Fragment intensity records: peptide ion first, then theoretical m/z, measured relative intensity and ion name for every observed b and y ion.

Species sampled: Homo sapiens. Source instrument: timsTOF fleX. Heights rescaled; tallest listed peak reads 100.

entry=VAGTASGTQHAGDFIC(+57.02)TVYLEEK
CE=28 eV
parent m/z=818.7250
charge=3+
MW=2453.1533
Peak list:
• 400.22=24 (b5)
• 405.20=62 (y3)
• 491.24=54 (b11²⁺)
• 521.25=99 (y8²⁺)
• 577.27=88 (b13²⁺)
• 708.84=32 (y11²⁺)
• 787.36=100 (b16²⁺)
• 881.46=54 (y7)
• 984.46=11 (y17²⁺)
• 1027.98=71 (y18²⁺)
• 1041.49=29 (y8)
• 1090.01=46 (b21²⁺)
• 1142.53=87 (y21²⁺)
• 1154.53=24 (b22²⁺)
• 1154.58=60 (y9)
• 1178.05=63 (y22²⁺)
• 1301.64=74 (y10)

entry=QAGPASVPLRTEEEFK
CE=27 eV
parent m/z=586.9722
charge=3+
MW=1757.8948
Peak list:
• 294.18=75 (y2)
• 574.80=95 (y9²⁺)
• 624.34=52 (y10²⁺)
• 667.85=66 (y11²⁺)
• 668.85=100 (b13²⁺)
• 703.37=50 (y12²⁺)
• 733.37=35 (b14²⁺)
• 751.90=29 (y13²⁺)
• 780.41=53 (y14²⁺)
• 782.36=15 (y6)
• 815.93=38 (y15²⁺)
• 938.46=29 (y7)
• 1148.59=21 (y9)
• 1334.70=9 (y11)

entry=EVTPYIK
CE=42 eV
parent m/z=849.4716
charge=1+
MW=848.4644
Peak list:
• 423.26=51 (y3)
• 427.22=100 (b4)
• 520.31=60 (y4)
• 590.28=71 (b5)
• 621.36=12 (y5)
• 703.37=74 (b6)

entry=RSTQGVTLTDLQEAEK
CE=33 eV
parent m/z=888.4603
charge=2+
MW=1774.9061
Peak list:
• 347.19=79 (y3)
• 629.34=64 (b6)
• 717.38=49 (y6)
• 843.47=29 (b8)
• 1059.54=100 (b10)
• 1303.67=57 (y12)
• 1429.73=26 (b13)
• 1431.73=95 (y13)

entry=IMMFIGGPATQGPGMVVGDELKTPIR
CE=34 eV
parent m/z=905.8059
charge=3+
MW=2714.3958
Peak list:
• 245.13=16 (b2)
• 376.17=26 (b3)
• 486.30=23 (y4)
• 523.24=29 (b4)
• 564.32=25 (y10²⁺)
• 613.86=33 (y11²⁺)
• 636.32=14 (b5)
• 693.35=34 (b6)
• 750.37=25 (b7)
• 756.42=29 (y14²⁺)
• 784.93=25 (y15²⁺)
• 847.42=26 (b8)
• 848.96=27 (y16²⁺)
• 899.48=25 (y17²⁺)
• 918.46=16 (b9)
• 971.55=6 (y8)
• 983.52=21 (y19²⁺)
• 1012.04=32 (y20²⁺)
• 1028.57=14 (y9)
• 1040.55=100 (y21²⁺)
• 1097.09=21 (y22²⁺)
• 1147.56=11 (b11)
• 1170.62=15 (y23²⁺)
• 1204.59=11 (b12)
• 1236.14=18 (y24²⁺)
• 1301.64=22 (b13)

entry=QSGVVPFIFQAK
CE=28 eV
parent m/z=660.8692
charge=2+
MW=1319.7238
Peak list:
• 216.10=10 (b2)
• 218.15=6 (y2)
• 273.12=5 (b3)
• 346.21=9 (y3)
• 372.19=15 (b4)
• 471.26=11 (b5)
• 493.28=11 (y4)
• 568.31=9 (b6)
• 606.36=3 (y5)
• 753.43=7 (y6)
• 828.46=5 (b8)
• 850.48=100 (y7)
• 949.55=17 (y8)
• 975.53=4 (b9)
• 1048.62=4 (y9)
• 1103.59=5 (b10)
• 1105.64=11 (y10)
• 1174.63=5 (b11)
• 1192.67=6 (y11)

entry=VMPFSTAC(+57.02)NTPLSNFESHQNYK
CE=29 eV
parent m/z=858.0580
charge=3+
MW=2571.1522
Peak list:
• 475.24=43 (b4)
• 562.27=54 (b5)
• 663.32=42 (b6)
• 732.35=42 (y12²⁺)
• 782.87=8 (y13²⁺)
• 905.41=10 (y7)
• 919.91=44 (y15²⁺)
• 955.43=90 (y16²⁺)
• 1005.95=100 (y17²⁺)
• 1049.47=54 (y18²⁺)
• 1123.00=74 (y19²⁺)
• 1171.53=96 (y20²⁺)
• 1366.64=53 (y11)

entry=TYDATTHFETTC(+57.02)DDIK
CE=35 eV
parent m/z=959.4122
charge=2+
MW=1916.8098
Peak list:
• 260.20=84 (y2)
• 265.12=57 (b2)
• 552.23=61 (b5)
• 650.28=100 (y5)
• 751.33=24 (y6)
• 790.34=63 (b7)
• 852.38=36 (y7)
• 937.41=41 (b8)
• 981.42=36 (y8)
• 1128.49=42 (y9)

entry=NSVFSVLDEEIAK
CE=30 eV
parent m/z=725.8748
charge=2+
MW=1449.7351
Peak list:
• 301.15=22 (b3)
• 331.23=53 (y3)
• 448.22=74 (b4)
• 535.25=30 (b5)
• 589.32=26 (y5)
• 634.32=49 (b6)
• 704.35=70 (y6)
• 747.40=97 (b7)
• 817.43=100 (y7)
• 916.50=83 (y8)
• 1003.53=77 (y9)
• 1150.60=25 (y10)
• 1249.67=31 (y11)